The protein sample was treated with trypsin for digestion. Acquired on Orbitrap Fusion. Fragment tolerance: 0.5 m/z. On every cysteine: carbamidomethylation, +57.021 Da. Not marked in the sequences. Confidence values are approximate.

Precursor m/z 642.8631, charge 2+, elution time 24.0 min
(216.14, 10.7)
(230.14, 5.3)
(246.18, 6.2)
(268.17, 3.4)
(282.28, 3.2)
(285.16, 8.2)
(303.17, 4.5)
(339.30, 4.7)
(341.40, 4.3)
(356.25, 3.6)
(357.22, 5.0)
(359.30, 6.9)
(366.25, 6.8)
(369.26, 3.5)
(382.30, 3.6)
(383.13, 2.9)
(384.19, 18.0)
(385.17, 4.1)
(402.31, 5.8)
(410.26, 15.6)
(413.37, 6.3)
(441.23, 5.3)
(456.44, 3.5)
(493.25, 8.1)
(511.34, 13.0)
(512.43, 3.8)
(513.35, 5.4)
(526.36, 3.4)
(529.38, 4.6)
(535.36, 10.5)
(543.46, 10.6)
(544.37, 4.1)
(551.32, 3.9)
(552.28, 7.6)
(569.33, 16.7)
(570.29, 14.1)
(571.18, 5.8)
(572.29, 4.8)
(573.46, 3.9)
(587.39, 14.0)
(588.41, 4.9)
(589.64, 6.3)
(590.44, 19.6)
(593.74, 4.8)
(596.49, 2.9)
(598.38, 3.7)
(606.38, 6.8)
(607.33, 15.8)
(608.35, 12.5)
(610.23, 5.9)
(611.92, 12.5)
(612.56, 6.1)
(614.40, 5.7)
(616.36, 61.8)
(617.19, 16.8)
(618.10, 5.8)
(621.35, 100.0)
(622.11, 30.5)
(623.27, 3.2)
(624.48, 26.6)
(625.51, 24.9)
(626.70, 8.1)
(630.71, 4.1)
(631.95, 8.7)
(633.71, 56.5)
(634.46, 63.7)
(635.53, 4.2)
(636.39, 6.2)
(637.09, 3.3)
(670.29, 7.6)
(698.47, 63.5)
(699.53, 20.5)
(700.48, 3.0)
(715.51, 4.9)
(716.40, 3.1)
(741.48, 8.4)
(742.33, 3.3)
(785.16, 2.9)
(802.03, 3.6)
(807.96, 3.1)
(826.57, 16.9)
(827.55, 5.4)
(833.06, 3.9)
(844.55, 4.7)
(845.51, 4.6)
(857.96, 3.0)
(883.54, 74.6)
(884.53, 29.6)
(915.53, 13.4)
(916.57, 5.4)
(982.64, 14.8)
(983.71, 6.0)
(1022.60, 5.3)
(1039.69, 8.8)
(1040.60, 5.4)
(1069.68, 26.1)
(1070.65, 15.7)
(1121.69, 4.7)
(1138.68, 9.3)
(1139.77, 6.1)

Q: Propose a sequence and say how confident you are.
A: TNSVGQPELIVK
How sure: high
Close rivals: none

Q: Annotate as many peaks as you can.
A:
ion	m/z
b(2)+	216.14
y(2)+	246.18
b(3)-H2O+	285.16
b(3)+	303.17
y(3)+	359.30
b(4)-H2O+	384.19
b(4)+	402.31
b(5)-H2O+	441.23
y(10)++	535.36
b(6)-H2O+	569.33
b(6)+	587.39
b(6)+ 13C	588.41
precursor-H2O++	633.71
y(6)+	698.47
y(6)+ 13C	699.53
y(7)+	826.57
y(7)+ 13C	827.55
y(8)+	883.54
y(8)+ 13C	884.53
y(9)+	982.64
y(9)+ 13C	983.71
b(10)-NH3+	1022.60
b(10)+	1039.69
b(10)+ 13C	1040.60
y(10)+	1069.68
y(10)+ 13C	1070.65
b(11)-NH3+	1121.69
b(11)+	1138.68
b(11)+ 13C	1139.77

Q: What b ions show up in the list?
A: b2, b3, b4, b6, b10 and b11.